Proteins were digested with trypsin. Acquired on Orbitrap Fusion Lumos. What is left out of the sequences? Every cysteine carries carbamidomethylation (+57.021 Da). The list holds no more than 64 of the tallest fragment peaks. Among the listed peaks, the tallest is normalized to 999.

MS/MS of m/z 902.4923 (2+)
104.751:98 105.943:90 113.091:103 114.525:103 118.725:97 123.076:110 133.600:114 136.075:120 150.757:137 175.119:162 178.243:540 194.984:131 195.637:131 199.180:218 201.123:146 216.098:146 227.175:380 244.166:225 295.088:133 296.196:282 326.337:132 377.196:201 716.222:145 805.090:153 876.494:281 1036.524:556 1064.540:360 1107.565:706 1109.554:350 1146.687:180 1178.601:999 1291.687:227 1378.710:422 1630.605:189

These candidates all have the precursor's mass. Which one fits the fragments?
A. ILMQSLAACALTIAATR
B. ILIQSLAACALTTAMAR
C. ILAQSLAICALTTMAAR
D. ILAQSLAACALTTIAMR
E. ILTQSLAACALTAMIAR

Answer: D
How many b and y ions match? 2 for A, 3 for B, 6 for C, 9 for D and 2 for E.

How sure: 0.99
Fragment ions: 1178.601 y11, 1107.565 y10, 1036.524 y9, 1378.710 y13, 227.175 b2, 876.494 y8, 1291.687 y12, 199.180 a2, 377.196 y3, 175.119 y1, 201.123 int SL, 216.098 int QS